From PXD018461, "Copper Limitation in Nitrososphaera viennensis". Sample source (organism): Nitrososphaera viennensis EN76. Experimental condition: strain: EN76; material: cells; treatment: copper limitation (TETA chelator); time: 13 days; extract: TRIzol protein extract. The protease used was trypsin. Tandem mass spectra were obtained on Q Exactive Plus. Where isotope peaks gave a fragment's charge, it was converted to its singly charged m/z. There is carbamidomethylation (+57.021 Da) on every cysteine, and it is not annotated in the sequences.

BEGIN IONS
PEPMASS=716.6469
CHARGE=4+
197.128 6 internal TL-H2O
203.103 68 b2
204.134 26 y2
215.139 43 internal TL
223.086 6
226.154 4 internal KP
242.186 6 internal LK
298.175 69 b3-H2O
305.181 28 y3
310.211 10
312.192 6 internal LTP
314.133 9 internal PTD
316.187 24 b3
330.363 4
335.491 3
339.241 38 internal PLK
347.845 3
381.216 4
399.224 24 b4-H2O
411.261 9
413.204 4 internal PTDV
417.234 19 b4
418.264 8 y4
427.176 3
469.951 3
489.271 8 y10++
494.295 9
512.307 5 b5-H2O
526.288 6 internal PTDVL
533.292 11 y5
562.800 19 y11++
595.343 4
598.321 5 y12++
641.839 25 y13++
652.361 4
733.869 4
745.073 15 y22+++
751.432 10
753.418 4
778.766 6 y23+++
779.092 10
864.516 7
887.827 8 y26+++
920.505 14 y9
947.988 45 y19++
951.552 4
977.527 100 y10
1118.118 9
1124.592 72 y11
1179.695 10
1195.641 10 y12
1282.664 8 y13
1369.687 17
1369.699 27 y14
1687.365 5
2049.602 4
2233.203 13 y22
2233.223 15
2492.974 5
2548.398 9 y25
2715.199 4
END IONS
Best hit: TTLTLTPLKPTDVLSSAFGGTTKDITGK
Confidence: confident, 99%
Formula: C127H215N31O43
Precursor error: -0.2 ppm
Share of listed intensity explained: 82%
Cleavages seen: 16 of 27
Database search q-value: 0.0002
Organism: Nitrososphaera viennensis
Precursor neutral mass: 2862.558 Da
Residues the ladder does not order: P7-K9, P10-L14, G20-K23, G27-K28